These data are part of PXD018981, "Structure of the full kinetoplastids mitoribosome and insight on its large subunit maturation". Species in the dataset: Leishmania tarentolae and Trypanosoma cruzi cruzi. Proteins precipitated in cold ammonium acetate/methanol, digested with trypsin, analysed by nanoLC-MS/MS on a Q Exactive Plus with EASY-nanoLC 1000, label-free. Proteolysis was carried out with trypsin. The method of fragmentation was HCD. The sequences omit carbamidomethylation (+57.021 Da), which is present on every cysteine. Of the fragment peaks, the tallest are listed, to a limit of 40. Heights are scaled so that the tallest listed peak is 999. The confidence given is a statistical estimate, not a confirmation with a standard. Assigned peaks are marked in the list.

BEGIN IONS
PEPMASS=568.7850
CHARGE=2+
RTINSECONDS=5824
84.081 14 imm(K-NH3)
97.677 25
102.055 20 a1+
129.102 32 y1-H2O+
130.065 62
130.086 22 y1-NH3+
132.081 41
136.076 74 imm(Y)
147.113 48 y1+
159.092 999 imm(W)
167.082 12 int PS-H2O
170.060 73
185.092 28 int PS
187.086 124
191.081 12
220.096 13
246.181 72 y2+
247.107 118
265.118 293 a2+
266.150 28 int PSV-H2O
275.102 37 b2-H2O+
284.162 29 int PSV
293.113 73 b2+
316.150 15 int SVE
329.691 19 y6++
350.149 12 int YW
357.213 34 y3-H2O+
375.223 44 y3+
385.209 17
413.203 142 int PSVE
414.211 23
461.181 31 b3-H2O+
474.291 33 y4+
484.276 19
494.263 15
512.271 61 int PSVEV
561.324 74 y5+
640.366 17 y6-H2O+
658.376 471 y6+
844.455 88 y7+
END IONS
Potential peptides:
1. EYWPSVEVK	almost certain
Mods: none; Theoretical neutral mass: 1135.5550 Da; Error: +0.4 ppm; Intensity explained: 84%; Cleavages seen: 7 of 8; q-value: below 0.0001; Organism: Leishmania tarentolae